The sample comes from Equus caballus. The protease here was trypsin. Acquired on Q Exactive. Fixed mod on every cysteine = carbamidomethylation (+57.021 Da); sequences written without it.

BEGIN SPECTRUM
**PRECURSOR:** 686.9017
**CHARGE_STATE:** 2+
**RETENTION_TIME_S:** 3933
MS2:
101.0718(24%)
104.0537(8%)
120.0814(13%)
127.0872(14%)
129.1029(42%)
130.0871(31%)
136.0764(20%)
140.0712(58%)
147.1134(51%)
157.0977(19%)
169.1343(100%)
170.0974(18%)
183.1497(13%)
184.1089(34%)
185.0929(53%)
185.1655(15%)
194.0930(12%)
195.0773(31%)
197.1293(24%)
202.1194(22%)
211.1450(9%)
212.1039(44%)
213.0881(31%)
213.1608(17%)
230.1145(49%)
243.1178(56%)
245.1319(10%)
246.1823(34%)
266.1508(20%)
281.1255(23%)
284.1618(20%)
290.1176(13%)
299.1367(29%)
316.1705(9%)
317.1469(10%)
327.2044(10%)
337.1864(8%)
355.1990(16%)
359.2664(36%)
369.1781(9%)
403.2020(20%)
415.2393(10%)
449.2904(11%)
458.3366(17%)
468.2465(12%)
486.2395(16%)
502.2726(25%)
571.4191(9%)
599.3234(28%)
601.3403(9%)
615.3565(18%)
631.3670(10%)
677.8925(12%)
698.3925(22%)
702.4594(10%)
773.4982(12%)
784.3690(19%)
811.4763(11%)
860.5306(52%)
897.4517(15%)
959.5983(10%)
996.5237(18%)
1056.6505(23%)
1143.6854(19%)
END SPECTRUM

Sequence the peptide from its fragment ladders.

A precursor at m/z 686.9017 with charge 2+ means a neutral mass of 1371.789 Da.

y series from the C-terminal end, starting value H2O + H+ (19.018):
y1 147.1134: +128.0956 = K
y2 246.1823: +99.0689 = V
y3 359.2664: +113.0841 = L/I
y4 458.3366: +99.0702 = V
y5 571.4191: +113.0825 = L/I
y6 702.4594: +131.0403 = M
y7 773.4982: +71.0388 = A
y8 860.5306: +87.0324 = S
y9 959.5983: +99.0677 = V
y10 1056.6505: +97.0522 = P
y11 1143.6854: +87.0349 = S
Difference between MH+ and the last y ion: 229.11 = a gap that may be Q + T (this step gives no order)

Take a proton (1.007) as the start and read the b series from the N-terminus:
b2 230.1145: +229.1072 = a gap that may be Q + T (this step gives no order)
b3 317.1469: +87.0324 = S

Sequence with mass gaps: {229.1072}SPVSAMLVLVK. Each L may be isoleucine.

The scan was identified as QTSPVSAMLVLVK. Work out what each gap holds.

QT weighs 229.106, for the gap of 229.1072.
The whole peptide comes to 1371.780 Da, against 1371.789 measured.

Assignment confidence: near certain, 99%
Ions assigned:
| m/z | ion |
|---|---|
| 101.0718 | a1 |
| 104.0537 | immonium M |
| 129.1029 | y1-H2O |
| 130.0871 | y1-NH3 |
| 147.1134 | y1 |
| 157.0977 | internal SP-CO |
| 169.1343 | internal PV-CO |
| 185.0929 | internal SP |
| 185.1655 | internal LV-CO |
| 197.1293 | internal PV |
| 202.1194 | a2 |
| 212.1039 | b2-H2O |
| 213.0881 | b2-NH3 |
| 213.1608 | internal LV |
| 230.1145 | b2 |
| 245.1319 | internal ML |
| 246.1823 | y2 |
| 266.1508 | internal SPV-H2O |
| 284.1618 | internal SPV |
| 290.1176 | internal SAM |
| 299.1367 | b3-H2O |
| 316.1705 | internal AML |
| 317.1469 | b3 |
| 355.1990 | internal PVSA |
| 359.2664 | y3 |
| 403.2020 | internal SAML |
| 415.2393 | internal AMLV |
| 458.3366 | y4 |
| 486.2395 | internal PVSAM |
| 571.4191 | y5 |
| 599.3234 | internal PVSAML |
| 677.8925 | prec-H2O++ |
| 702.4594 | y6 |
| 773.4982 | y7 |
| 784.3690 | b8-H2O |
| 860.5306 | y8 |
| 897.4517 | b9-H2O |
| 959.5983 | y9 |
| 996.5237 | b10-H2O |
| 1056.6505 | y10 |
| 1143.6854 | y11 |